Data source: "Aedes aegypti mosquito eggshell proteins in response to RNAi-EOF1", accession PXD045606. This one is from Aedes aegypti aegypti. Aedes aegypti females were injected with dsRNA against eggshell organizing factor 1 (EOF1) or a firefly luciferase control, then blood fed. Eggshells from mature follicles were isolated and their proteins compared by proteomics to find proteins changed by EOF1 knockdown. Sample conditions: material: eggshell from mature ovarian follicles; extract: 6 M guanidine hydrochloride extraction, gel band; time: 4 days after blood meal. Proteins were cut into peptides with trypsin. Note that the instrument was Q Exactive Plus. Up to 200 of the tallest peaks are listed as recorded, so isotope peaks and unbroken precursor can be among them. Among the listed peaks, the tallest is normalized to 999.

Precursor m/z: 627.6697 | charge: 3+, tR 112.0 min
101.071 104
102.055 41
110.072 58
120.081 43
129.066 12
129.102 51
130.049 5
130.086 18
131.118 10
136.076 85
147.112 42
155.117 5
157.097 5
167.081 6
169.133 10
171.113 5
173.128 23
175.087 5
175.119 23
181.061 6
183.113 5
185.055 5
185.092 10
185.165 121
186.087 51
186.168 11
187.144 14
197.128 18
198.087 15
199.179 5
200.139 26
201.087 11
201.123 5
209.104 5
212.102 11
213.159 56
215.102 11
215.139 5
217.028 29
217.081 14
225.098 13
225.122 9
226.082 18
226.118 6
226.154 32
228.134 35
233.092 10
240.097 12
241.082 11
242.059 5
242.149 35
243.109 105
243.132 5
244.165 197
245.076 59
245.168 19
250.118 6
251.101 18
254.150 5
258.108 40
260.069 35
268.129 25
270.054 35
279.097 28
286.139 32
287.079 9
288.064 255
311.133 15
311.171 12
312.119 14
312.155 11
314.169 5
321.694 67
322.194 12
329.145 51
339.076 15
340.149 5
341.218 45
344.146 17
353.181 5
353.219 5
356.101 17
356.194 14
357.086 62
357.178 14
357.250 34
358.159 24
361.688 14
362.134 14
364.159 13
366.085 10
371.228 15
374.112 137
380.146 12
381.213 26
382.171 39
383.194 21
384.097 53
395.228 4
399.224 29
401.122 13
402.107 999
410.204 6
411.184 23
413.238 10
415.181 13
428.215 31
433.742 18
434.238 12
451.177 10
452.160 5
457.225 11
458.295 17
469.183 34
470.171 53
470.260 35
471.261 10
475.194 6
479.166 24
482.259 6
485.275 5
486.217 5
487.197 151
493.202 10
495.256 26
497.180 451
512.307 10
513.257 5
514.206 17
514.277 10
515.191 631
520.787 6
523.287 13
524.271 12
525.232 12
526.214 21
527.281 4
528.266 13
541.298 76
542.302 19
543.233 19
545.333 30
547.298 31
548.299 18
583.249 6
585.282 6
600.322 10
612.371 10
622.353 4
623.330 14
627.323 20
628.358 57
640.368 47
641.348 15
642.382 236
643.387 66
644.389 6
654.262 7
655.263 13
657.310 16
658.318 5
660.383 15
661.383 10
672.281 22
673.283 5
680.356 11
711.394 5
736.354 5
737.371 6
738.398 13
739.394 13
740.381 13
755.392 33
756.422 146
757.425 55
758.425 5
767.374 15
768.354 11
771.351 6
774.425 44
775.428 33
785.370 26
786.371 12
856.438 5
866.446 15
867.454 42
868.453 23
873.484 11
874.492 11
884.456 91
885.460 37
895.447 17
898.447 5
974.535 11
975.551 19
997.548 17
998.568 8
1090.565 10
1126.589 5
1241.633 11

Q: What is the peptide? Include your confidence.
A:
- LVQEAVDELQNPSTLPK, 0.99

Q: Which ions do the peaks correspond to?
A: y1 = 147.112, y2 = 244.165, y3 = 357.250, y4 = 458.295, y5 = 545.333, y6 = 642.382, y6(2+) = 321.694, y7 = 756.422, y11 = 1241.633, y16(2+) = 884.456, b2 = 213.159, b3 = 341.218, b4 = 470.260, b5 = 541.298, b6 = 640.368, b7 = 755.392, y1-H2O = 129.102, y1-NH3 = 130.086, y2-H2O = 226.154, y7-NH3 = 739.394, y8-NH3 = 867.454, y8-H2O(2+) = 433.742, b5-H2O = 523.287, b5-NH3 = 524.271, b6-H2O = 622.353, a2 = 185.165, a6 = 612.371, int AVD = 286.139, int QEA-H2O = 311.133, int QEA = 329.145, int DEL-H2O = 340.149, int VDE = 344.146, int LQN = 356.194, int VQE = 357.178, int DEL = 358.159, int PSTL = 399.224, int EAVD = 415.181, int VQEA = 428.215, int VDEL = 457.225, int DELQ = 486.217, imm(Q) = 101.071, imm(E) = 102.055, a2 isotope = 186.168, y2 isotope = 245.168, y6(2+) isotope = 322.194, b4 isotope = 471.261, b5 isotope = 542.302, y6 isotope = 643.387, y6 2nd isotope = 644.389, y7 isotope = 757.425, y7 2nd isotope = 758.425, y8-NH3 isotope = 868.453

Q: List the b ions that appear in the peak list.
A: b2, b3, b4, b5, b6 and b7.

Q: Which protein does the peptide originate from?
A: AAEL006126-PA (AaeL_AAEL006126, Q177I5), residues 552 to 568; number of other genes with the same peptide: 2.